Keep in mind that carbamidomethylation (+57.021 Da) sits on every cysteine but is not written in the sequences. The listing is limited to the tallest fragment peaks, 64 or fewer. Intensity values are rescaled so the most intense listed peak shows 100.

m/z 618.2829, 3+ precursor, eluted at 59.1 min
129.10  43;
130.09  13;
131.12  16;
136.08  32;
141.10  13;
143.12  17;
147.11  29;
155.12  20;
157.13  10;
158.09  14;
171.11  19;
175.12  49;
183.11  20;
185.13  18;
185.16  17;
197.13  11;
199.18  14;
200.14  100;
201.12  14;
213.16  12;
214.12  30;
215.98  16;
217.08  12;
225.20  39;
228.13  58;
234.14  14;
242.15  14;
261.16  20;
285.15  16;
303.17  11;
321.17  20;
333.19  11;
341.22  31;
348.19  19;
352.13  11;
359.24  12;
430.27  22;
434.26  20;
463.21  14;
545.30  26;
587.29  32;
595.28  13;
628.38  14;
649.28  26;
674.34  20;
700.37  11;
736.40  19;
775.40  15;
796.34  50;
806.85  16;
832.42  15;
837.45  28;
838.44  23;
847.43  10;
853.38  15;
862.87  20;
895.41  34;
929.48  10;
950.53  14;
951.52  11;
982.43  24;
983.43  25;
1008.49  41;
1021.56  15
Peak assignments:
  175.12 y1
  359.24 y3
  430.27 y4
  545.30 y5
  674.34 y6
  775.40 y7
  832.42 y8
  929.48 y9
  853.38 y17²⁺
  352.13 b3
  158.09 y1-NH3
First choice: FGM[Oxidation]LDATDGPGTEDAALR, probability 0.90
Formula: C77H121N21O30S; Calculated mass: 1851.8309 Da; Bond coverage: 10 of 17; From protein: Myosin phosphatase Rho-interacting protein (MPRIP, Q6WCQ1); Residues: 596-613; Precursor neutral mass: 1851.827 Da; Residues whose order the peaks leave open: G2-M3, L4-G9, A16-L17

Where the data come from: In terms of species, the sample is from Homo sapiens. Peptides were generated by digestion with trypsin. Instrument: Q Exactive HF; fragmentation: HCD.